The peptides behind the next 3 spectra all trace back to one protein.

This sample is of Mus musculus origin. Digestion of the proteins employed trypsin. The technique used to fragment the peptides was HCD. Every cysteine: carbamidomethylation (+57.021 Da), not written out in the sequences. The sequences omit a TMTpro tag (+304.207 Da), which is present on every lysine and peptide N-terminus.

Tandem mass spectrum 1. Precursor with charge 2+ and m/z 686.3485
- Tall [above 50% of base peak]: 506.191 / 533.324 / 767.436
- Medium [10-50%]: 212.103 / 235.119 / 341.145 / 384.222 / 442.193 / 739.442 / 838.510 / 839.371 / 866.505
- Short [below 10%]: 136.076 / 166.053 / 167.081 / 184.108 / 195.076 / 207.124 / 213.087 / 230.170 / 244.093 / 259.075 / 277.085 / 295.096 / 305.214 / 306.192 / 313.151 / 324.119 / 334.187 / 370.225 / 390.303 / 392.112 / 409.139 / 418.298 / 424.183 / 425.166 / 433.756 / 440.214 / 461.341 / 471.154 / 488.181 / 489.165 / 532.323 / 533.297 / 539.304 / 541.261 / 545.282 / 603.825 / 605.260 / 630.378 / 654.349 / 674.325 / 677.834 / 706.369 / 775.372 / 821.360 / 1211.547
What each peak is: 166.053 (y_1); 295.096 (y_2); 409.139 (y_3); 506.191 (y_4); 605.260 (y_5); 839.371 (y_7); 418.298 (b_1); 533.324 (b_2); 630.378 (b_3); 767.436 (b_4); 384.222 (b_4++); 866.505 (b_5); 433.756 (b_5++); 539.304 (b_7++); 603.825 (b_8++); 277.085 (y_2-H2O); 392.112 (y_3-NH3); 442.193 (y_4-CH4SO); 488.181 (y_4-H2O); 489.165 (y_4-NH3); 541.261 (y_5-CH4SO); 775.372 (y_7-CH4SO); 821.360 (y_7-H2O); 390.303 (a_1); 739.442 (a_4); 838.510 (a_5); 654.349 (p-CH4SO++); 677.834 (p-NH3++); 184.108 (int PN-CO); 207.124 (int PH-CO); 212.103 (int PN); 213.087 (int DP); 235.119 (int PH); 244.093 (int NE); 334.187 (int PHV); 341.145 (int PNE); 440.214 (int VPNE); 545.282 (int PHVPN); 674.325 (int PHVPNE); 305.214 (tag ion)
ID: IDPHVPNEM[Oxidation]
Reliability: 0.99
Alternatives: nothing close

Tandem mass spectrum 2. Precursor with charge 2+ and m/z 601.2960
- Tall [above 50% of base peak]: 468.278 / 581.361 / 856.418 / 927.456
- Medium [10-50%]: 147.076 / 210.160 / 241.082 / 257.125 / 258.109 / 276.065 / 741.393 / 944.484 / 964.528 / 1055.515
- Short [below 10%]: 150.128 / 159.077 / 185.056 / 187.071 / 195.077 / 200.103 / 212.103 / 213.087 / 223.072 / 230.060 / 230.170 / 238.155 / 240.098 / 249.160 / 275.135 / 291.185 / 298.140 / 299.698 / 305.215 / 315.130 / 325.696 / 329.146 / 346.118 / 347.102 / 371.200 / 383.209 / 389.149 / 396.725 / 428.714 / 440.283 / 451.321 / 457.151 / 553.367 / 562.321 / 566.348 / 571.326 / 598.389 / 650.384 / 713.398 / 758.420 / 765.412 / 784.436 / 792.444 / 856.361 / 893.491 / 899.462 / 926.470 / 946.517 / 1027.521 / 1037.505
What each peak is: 147.076 (y_1); 275.135 (y_2); 468.278 (b_1); 581.361 (b_2); 741.393 (b_3); 856.418 (b_4); 927.456 (b_5); 1055.515 (b_6); 257.125 (y_2-H2O); 258.109 (y_2-NH3); 329.146 (y_3-NH3); 1037.505 (b_6-H2O); 440.283 (a_1); 553.367 (a_2); 713.398 (a_3); 899.462 (a_5); 1027.521 (a_6); 159.077 (int DA-CO); 187.071 (int DA); 200.103 (int AQ); 276.065 (int CD); 315.130 (int DAQ); 347.102 (int CDA); 389.149 (int LCD); 305.215 (tag ion)
ID: YLCDAQQ
Reliability: 0.99
Alternatives: nothing close

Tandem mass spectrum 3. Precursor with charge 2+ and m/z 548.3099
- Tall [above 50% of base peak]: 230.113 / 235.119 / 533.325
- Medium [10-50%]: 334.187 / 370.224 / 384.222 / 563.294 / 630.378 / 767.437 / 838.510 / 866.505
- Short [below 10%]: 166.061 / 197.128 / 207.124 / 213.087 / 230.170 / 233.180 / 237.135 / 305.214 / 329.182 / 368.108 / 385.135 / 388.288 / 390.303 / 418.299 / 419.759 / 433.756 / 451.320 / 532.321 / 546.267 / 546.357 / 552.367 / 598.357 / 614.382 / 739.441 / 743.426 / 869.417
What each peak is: 230.113 (y_2); 329.182 (y_3); 563.294 (y_5); 418.299 (b_1); 533.325 (b_2); 630.378 (b_3); 767.437 (b_4); 384.222 (b_4++); 866.505 (b_5); 433.756 (b_5++); 213.087 (y_2-NH3); 546.267 (y_5-NH3); 390.303 (a_1); 739.441 (a_4); 838.510 (a_5); 197.128 (int VP); 207.124 (int PH-CO); 235.119 (int PH); 237.135 (int HV); 334.187 (int PHV); 305.214 (tag ion)
ID: IDPHVPN
Reliability: 0.95
Alternatives: nothing close

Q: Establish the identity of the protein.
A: Glutathione S-transferase LANCL1 (Lancl1, O89112).

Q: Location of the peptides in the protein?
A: IDPHVPN (143-149), IDPHVPNEM (143-151), YLCDAQQ (298-304).

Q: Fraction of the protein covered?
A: Sequence coverage: 16/399 residues, 4%.